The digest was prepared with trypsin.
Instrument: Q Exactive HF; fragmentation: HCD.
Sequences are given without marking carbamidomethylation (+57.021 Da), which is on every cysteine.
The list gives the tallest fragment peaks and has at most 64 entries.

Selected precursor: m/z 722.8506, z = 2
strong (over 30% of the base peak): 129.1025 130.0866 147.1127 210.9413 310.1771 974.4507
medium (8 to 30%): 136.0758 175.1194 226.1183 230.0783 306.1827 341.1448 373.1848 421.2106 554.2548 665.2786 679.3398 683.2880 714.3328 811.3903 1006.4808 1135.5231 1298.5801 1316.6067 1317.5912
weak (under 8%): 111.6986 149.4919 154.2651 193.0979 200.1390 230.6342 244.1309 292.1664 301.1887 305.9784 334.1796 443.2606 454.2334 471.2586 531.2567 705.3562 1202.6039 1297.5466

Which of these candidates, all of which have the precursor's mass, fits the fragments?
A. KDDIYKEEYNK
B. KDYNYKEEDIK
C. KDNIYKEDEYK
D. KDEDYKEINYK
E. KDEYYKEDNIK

Option C, KDNIYKEDEYK. Matches (b and y ions) = 4 for A, 4 for B, 12 for C, 6 for D and 4 for E.

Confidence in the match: 99%
Matched peaks: 147.1127 (y1 +K), 310.1771 (y2 +Y), 554.2548 (y4 +DE), 683.2880 (y5 +E), 811.3903 (y6 +K), 974.4507 (y7 +Y), 1316.6067 (y10 +DNI), 244.1309 (b2 +KD), 471.2586 (b4 +NI), 1006.4808 (b8), 1135.5231 (b9 +E), 1298.5801 (b10 +Y), 129.1025 (y1-H2O), 130.0866 (y1-NH3), 292.1664 (y2-H2O), 421.2106 (y3-H2O), 665.2786 (y5-H2O), 226.1183 (b2-H2O), 341.1448 (b3-NH3), 454.2334 (b4-NH3), 443.2606 (a4), 714.3328 (p-NH3++), 230.0783 (DN internal), 136.0758 (imm(Y))